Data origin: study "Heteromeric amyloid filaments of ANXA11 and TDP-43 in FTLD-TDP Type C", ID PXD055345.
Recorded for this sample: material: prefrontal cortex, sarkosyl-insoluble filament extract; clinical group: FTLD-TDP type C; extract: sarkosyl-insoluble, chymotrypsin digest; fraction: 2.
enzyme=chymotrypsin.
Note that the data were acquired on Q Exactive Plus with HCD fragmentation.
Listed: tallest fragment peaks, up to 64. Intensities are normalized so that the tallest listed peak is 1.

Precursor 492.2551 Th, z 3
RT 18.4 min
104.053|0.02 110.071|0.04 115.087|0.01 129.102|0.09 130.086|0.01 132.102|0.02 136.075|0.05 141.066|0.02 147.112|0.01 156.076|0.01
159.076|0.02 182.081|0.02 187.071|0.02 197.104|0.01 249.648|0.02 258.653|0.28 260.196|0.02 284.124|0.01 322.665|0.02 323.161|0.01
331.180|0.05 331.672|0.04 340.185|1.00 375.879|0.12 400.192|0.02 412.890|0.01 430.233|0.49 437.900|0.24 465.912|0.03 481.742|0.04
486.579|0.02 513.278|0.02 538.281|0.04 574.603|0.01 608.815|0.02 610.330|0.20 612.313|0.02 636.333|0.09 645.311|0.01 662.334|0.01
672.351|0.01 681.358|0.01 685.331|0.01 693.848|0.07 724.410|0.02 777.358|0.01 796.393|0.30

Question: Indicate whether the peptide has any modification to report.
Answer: Modifications to report: none.

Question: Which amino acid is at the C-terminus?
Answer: It is tyrosine (Y).

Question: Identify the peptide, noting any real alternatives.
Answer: ADGRLPADQRRGY
Chance of being right: 0.99

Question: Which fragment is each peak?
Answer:
340.185 y5(2+)
430.233 y11(3+)
796.393 b8
610.330 b6
636.333 y11-NH3(2+)
693.848 y12-NH3(2+)
136.075 immonium Y
481.742 y8(2+)
538.281 y9(2+)
331.672 y5-NH3(2+)
486.579 precursor-NH3(3+)
513.278 b5
400.192 b4
159.076 a2
182.081 y1
187.071 b2
777.358 y6-NH3
662.334 y5-NH3
284.124 int(PAD)